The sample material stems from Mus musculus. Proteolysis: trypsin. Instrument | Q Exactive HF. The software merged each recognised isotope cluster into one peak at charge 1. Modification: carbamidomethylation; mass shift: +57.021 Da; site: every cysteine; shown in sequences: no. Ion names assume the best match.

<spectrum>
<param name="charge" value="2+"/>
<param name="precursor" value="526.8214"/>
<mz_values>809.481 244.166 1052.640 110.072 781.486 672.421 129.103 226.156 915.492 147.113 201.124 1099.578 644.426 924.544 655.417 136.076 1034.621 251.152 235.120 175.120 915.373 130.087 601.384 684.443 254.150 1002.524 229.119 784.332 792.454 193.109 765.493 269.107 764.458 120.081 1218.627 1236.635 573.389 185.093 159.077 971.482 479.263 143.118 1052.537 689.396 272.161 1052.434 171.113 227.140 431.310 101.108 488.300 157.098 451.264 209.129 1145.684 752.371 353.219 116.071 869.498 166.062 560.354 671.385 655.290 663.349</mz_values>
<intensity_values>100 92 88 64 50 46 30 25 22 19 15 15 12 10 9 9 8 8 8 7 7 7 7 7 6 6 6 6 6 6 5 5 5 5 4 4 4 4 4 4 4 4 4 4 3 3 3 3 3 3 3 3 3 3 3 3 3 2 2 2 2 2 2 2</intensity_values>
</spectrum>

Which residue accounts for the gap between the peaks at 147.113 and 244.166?
Observed 97.053, residue mass 97.053, matched to proline (P).

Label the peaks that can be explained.
147.113 = y1, 244.166 = y2, 488.300 = b4, 601.384 = b5, 672.421 = b6, 809.481 = b7, 129.103 = y1-H2O, 130.087 = y1-NH3, 226.156 = y2-H2O, 227.140 = y2-NH3, 792.454 = b7-NH3, 573.389 = a5, 644.426 = a6, 781.486 = a7, 1052.640 = prec, 235.120 = internal-HP, 101.108 = K immonium, 110.072 = H immonium, 120.081 = F immonium

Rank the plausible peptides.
{"RLAFIAHPK": "99%"}

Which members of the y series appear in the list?
y1 and y2.